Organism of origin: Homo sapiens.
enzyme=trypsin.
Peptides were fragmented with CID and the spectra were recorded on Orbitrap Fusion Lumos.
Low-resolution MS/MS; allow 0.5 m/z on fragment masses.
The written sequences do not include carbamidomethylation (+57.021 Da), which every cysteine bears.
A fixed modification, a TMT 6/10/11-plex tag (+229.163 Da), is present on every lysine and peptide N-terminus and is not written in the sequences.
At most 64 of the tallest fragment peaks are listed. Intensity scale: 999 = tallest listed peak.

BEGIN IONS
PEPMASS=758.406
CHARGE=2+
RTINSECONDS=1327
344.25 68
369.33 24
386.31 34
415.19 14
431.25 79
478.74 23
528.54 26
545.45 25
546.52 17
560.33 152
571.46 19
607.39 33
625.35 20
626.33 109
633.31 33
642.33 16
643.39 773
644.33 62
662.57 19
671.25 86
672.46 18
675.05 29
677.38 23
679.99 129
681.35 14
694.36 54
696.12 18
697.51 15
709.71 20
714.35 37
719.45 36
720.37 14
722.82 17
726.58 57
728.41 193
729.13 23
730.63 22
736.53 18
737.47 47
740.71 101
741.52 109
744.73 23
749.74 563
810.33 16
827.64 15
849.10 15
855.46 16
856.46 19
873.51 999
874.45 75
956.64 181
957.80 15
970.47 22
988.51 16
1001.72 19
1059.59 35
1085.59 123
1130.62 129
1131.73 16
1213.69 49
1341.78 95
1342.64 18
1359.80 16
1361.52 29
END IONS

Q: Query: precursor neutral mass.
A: Mass (neutral) 1514.797 Da, computed as (m/z − 1.00728) × 2.

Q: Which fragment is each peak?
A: 873.51 = y7; 643.39 = b4; 749.74 = prec-H2O 2+; 956.64 = b7; 560.33 = y4; 1130.62 = y10; 1085.59 = b8; 626.33 = b4-NH3; 1341.78 = b10; 671.25 = b10 2+ or y5-H2O; 431.25 = y3; 874.45 = y7 iso1; 644.33 = b4 iso1; 1213.69 = b9; 714.35 = b5; 1059.59 = y9; 386.31 = b1; 607.39 = b9 2+; 528.54 = b3; 970.47 = y8-H2O; 1342.64 = b10 iso1; 1131.73 = y10 iso1; 957.80 = b7 iso1

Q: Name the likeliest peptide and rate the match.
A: RAADALEEQQR, confident, 99%

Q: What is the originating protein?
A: Nuclear mitotic apparatus protein 1 (NUMA1, Q14980), residues 724 to 734.

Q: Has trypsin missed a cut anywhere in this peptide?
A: Missed cleavages: 1; C-terminal to R1.

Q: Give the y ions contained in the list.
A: y3, y4, y7, y9 and y10.